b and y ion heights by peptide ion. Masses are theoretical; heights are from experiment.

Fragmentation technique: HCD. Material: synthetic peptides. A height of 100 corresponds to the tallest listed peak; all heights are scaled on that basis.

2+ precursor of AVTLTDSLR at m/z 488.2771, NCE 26
171.113=30 b2+
175.119=2 y1+
272.160=16 b3+
375.235=7 y3+
403.224=6 y7++
490.262=13 y4+
591.310=74 y5+
704.394=29 y6+
805.441=100 y7+

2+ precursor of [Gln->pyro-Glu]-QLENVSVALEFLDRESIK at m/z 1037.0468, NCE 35
147.113=18 y1+
225.123=22 b2+
260.197=5 y2+
347.229=8 y3+
354.166=33 b3+
468.209=70 b4+
476.271=3 y4+
567.277=100 b5+
625.343=4 y10++
632.373=33 y5+
654.309=16 b6+
660.862=9 y11++
710.396=5 y12++
747.400=12 y6+
753.912=11 y13++
803.446=6 y14++
824.415=8 b8+
860.484=18 y7+
1007.552=35 y8+
1136.595=40 y9+
1249.679=43 y10+
1320.716=83 y11+
1419.784=32 y12+
1506.816=69 y13+
1605.885=6 y14+

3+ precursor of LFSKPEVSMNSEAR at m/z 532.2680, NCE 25
175.119=5 y1+
246.156=9 y2+
261.160=24 b2+
288.640=5 y5++
348.192=2 b3+
354.161=7 y6++
375.199=7 y3+
397.677=3 y7++
401.229=3 b7++
444.745=6 b8++
462.231=26 y4+
510.265=4 b9++
560.259=31 y10++
567.287=3 b10++
576.274=63 y5+
610.803=3 b11++
624.306=7 y11++
667.822=100 y12++
702.382=7 b6+
707.314=19 y6+
741.356=59 y13++
794.346=22 y7+
801.451=14 b7+
888.483=19 b8+
893.415=4 y8+
1019.523=5 b9+
1119.510=20 y10+

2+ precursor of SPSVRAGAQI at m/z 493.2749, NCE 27
132.102=32 y1+
185.092=55 b2+
260.160=13 y2+
272.124=10 b3+
363.698=9 b8++
371.193=4 b4+
427.728=59 b9++
449.759=70 y9++
527.294=14 b5+
598.331=18 b6+
615.357=21 y6+
655.352=10 b7+
714.426=17 y7+
726.389=69 b8+
801.458=100 y8+
854.448=76 b9+
898.510=7 y9+

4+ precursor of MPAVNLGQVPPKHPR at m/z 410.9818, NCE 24
175.119=3 y1+
244.482=4 y6+++
272.172=5 y2+
300.138=7 b3+
317.693=8 y5++
366.219=100 y6++
376.893=3 y10+++
399.206=8 b4+
409.231=7 y3+
415.753=17 y7++
479.783=8 y8++
503.960=13 y14+++
508.293=44 y9++
513.249=45 b5+
537.326=4 y4+
564.835=4 y10++
621.857=4 y11++
626.333=5 b6+
634.378=16 y5+
671.391=3 y12++
683.354=5 b7+
706.910=1 y13++
731.431=28 y6+
811.413=6 b8+
830.500=1 y7+

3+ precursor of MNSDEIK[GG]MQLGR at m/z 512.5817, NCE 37
175.119=21 y1+
232.140=29 y2+
246.091=14 b2+
333.123=4 b3+
345.224=37 y3+
423.734=6 y6++
448.150=4 b4+
473.283=52 y4+
480.276=4 y7++
577.192=4 b5+
602.311=1 y9++
604.324=100 y5+
645.827=3 y10++
690.276=2 b6+
846.461=43 y6+
959.545=12 y7+
1088.588=6 y8+
1203.615=4 y9+

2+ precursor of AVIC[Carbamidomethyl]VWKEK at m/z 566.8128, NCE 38
147.113=17 y1+
171.113=87 b2+
276.155=35 y2+
284.197=14 b3+
345.203=2 y5++
404.250=77 y3+
425.218=25 y6++
444.228=31 b4+
481.760=16 y7++
543.296=17 b5+
590.330=87 y4+
689.398=53 y5+
729.375=1 b6+
849.429=100 y6+
962.513=50 y7+
986.513=1 b8+
1061.581=1 y8+

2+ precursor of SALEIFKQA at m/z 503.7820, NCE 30
159.076=93 b2+
218.114=38 y2+
272.160=66 b3+
346.208=67 y3+
401.203=68 b4+
424.747=19 y7++
493.277=84 y4+
514.287=18 b5+
606.361=98 y5+
661.356=8 b6+
735.404=100 y6+
848.488=44 y7+
917.509=7 b8+